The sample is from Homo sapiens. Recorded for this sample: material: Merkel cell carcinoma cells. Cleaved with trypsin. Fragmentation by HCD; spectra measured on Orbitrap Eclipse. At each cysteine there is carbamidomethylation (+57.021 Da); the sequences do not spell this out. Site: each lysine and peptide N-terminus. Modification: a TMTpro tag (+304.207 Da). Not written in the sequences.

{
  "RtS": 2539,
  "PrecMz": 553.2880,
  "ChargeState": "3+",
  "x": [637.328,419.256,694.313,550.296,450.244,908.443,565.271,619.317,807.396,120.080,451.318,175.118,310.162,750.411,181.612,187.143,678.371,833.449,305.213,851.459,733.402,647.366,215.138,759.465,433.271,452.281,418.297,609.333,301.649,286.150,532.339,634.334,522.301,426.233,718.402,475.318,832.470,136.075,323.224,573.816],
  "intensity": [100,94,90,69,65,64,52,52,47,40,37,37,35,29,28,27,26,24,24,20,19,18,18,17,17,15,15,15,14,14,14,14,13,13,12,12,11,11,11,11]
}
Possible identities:
#1 NMSLTLEDFQR, almost certain
Mods: only the fixed ones | Molecular formula: C65[13C]7H117N17[15N]2O23S | Precursor mass error: -2.7 ppm | Intensity explained: 72% | Bonds covered: 9 of 10 | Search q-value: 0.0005 | From protein: Ankyrin repeat domain-containing protein 50 (ANKRD50, Q9ULJ7) | Location: 377-387 | Protein's organism: Homo sapiens | Precursor neutral mass: 1656.842 Da
Marked peaks: 175.118 (y1+), 450.244 (y3+), 565.271 (y4+), 694.313 (y5+), 807.396 (y6+), 908.443 (y7+), 419.256 (b1+), 550.296 (b2+), 637.328 (b3+), 750.411 (b4+), 851.459 (b5+), 286.150 (y2-NH3+), 619.317 (b3-H2O+), 833.449 (b5-H2O+), 522.301 (a2+), 609.333 (a3+), 187.143 (int LT-CO), 215.138 (int LT), 120.080 (imm. F), 305.213 (intact tag)